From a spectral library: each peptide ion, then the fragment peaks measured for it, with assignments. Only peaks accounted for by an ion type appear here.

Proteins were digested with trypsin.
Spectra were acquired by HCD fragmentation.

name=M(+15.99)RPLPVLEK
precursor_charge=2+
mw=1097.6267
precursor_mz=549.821
- 86.10 13 = immonium L/I
- 102.05 5 = immonium E
- 129.10 16 = y1-H2O
- 130.08 9 = y1-NH3
- 147.11 30 = y1
- 258.14 20 = y2-H2O
- 276.15 16 = y2
- 304.14 6 = b2
- 306.17 19 = b5^2
- 389.24 10 = y3
- 476.77 5 = b8^2
- 514.28 10 = b4
- 517.82 100 = prec-CH4SO^2
- 541.30 6 = prec-NH3^2
- 710.40 36 = b6
- 795.49 15 = y7
- 823.49 26 = b7
- 888.53 13 = b8-CH4SO
- 952.53 20 = b8
$$$$
Probability correct: 0.99

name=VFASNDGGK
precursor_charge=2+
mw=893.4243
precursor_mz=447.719
- 84.08 24 = immonium K-NH3
- 120.08 59 = immonium F
- 129.10 56 = y1-H2O
- 130.09 26 = y1-NH3
- 147.11 50 = y1
- 219.15 79 = a2
- 247.14 23 = b2
- 261.16 27 = y3
- 376.18 13 = y4
- 490.23 14 = y5
- 577.26 54 = y6
- 648.29 100 = y7
- 795.36 33 = y8
$$$$
Probability correct: 0.99

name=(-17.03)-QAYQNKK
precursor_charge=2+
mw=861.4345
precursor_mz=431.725
- 84.08 24 = immonium K-NH3
- 101.07 10 = immonium Q
- 129.10 74 = y1-H2O
- 130.09 34 = y1-NH3
- 136.08 100 = immonium Y
- 147.11 65 = y1
- 155.08 24 = a2
- 183.08 17 = b2
- 275.21 10 = y2
- 340.69 30 = y5^2
- 389.25 23 = y3
- 500.28 36 = y4-NH3
- 517.31 23 = y4
- 680.37 13 = y5
$$$$
Probability correct: 0.99

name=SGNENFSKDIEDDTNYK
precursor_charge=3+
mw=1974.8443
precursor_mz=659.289
- 129.10 48 = y1-H2O
- 130.08 16 = y1-NH3
- 136.07 33 = immonium Y
- 145.06 26 = b2
- 147.11 28 = y1
- 310.17 24 = y2
- 640.29 51 = y5
- 737.85 23 = y12^2
- 755.32 78 = y6
- 794.87 32 = y13^2
- 884.37 100 = y7
- 962.39 28 = b9-NH3
- 979.42 42 = b9
- 997.46 21 = y8
- 1112.47 55 = y9
$$$$
Probability correct: 0.99